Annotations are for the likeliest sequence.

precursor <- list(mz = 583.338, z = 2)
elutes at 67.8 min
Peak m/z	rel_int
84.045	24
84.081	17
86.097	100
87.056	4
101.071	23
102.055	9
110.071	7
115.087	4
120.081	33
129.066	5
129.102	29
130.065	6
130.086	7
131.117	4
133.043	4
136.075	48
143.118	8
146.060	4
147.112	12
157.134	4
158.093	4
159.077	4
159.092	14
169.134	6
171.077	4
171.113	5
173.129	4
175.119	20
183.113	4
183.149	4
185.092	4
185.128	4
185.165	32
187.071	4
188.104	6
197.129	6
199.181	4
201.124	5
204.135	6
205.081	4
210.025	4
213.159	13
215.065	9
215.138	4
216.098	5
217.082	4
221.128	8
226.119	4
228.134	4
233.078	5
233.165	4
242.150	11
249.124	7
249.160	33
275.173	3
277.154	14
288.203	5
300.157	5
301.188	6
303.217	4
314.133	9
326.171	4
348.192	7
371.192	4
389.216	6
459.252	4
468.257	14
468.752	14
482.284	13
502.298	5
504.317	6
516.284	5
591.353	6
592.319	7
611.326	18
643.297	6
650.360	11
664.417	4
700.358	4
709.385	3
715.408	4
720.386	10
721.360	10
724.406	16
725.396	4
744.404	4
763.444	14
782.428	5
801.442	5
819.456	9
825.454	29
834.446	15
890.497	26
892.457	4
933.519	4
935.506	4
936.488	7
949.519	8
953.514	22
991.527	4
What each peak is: 175.119 y1, 288.203 y2, 482.284 y4, 611.326 y5, 724.406 y6, 825.454 y7, 953.514 y8, 213.159 b2, 158.093 y1-NH3, 935.506 y8-H2O, 936.488 y8-NH3, 468.257 y8-H2O^2+, 468.752 y8-NH3^2+, 185.165 a2, 300.157 int(LEG), 84.045 imm E-H2O, 86.097 imm L/I, 101.071 imm Q, 102.055 imm E, 110.071 imm H
Potential peptides: {"VLQTLEGHLR": "99%"}
Modifications: none
Elemental formula: C51H88N16O15
Calculated mass: 1164.6615 Da
Matched intensity: 38%
Bond coverage: 7 of 9
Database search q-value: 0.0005
Measured neutral mass: 1164.661 Da
Specificity: one end was not made by the enzyme
Order not shown by the fragments: V1-L2, G7-H8

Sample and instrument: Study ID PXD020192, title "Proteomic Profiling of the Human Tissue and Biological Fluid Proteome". The sample is from Homo sapiens. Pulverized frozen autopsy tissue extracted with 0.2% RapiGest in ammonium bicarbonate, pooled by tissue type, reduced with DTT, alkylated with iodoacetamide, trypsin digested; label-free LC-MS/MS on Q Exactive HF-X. The protease here was trypsin. Fragmentation | HCD.